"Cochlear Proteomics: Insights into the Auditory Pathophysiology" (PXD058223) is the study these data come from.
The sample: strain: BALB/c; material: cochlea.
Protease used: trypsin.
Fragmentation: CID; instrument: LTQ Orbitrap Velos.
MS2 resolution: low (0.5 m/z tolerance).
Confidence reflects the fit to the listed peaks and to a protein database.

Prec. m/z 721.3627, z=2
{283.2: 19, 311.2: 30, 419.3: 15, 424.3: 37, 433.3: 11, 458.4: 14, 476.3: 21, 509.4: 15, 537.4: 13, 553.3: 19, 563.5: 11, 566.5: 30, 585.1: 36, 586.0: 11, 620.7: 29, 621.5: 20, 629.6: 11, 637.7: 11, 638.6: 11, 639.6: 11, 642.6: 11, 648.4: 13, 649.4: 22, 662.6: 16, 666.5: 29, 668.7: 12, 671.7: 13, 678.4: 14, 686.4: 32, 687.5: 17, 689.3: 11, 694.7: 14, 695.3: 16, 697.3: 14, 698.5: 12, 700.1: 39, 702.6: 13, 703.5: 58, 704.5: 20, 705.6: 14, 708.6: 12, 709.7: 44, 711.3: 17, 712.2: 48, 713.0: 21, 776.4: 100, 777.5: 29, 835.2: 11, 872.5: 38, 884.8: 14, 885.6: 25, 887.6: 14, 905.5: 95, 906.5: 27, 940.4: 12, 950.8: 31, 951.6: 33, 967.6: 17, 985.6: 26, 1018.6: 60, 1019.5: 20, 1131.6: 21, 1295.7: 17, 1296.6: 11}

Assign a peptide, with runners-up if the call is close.
YFIIEGGC[+57.0215]QNIK (prob. 99%)

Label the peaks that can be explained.
- 283.2: a2
- 311.2: b2
- 424.3: b3
- 509.4: a4
- 537.4: b4
- 566.5: y10 2+
- 648.4: b5-H2O
- 666.5: b5
- 712.2: p-H2O 2+
- 776.4: y7
- 777.5: y7 isotope
- 905.5: y8
- 906.5: y8 isotope
- 940.4: b8
- 1018.6: y9
- 1019.5: y9 isotope
- 1131.6: y10
- 1295.7: b11
- 1296.6: b11 isotope

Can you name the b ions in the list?
b2, b3, b4, b5, b8 and b11.

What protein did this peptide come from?
Alpha-tectorin (Tecta, O08523), residues 1994 to 2005.

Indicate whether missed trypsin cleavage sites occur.
There are none.